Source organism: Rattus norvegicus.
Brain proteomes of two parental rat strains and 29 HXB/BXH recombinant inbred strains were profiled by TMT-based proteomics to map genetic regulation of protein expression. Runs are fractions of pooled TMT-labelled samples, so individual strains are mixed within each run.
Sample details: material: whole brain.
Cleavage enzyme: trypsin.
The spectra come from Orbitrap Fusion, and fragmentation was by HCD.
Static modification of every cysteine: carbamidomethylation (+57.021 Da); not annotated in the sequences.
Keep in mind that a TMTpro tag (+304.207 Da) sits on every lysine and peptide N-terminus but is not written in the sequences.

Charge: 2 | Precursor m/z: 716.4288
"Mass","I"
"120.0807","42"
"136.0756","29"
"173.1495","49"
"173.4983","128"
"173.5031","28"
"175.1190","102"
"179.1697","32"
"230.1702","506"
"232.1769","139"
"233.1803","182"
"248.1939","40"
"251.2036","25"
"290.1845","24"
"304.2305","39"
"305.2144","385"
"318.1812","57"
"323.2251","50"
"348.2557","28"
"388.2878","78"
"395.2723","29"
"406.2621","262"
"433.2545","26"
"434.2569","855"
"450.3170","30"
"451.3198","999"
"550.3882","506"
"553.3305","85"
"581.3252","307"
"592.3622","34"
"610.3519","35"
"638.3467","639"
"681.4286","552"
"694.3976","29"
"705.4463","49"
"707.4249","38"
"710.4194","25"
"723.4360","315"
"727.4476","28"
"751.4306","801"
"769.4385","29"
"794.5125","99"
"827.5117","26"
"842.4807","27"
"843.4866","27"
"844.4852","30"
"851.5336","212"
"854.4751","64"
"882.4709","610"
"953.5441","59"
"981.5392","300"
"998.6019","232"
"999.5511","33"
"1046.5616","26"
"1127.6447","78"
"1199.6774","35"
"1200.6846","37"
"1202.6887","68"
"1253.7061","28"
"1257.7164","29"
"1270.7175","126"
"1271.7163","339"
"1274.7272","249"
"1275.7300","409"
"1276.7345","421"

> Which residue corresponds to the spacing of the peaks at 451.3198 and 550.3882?
With a residue mass of 99.0684, valine (V) matches the gap of 99.0684.

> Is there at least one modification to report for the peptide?
Modifications to report: none.

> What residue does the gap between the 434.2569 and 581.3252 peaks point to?
A residue mass of 147.0684, that of phenylalanine (F), matches the observed gap of 147.0683.

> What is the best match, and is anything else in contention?
EFGIMVK (0.99)

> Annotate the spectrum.
F immonium (120.0807) | tag ion (305.2144) | int. FGI (318.1812) | a1 (406.2621) | b1 (434.2569) | y1 (451.3198) | y2 (550.3882) | a2 (553.3305) | b2 (581.3252) | a3 (610.3519) | b3 (638.3467) | y3 (681.4286) | parent-H2O 2+ (707.4249) | a4 (723.4360) | b4 (751.4306) | y4 (794.5125) | y5 (851.5336) | a5 (854.4751) | b5 (882.4709) | a6 (953.5441) | b6 (981.5392) | y6 (998.6019)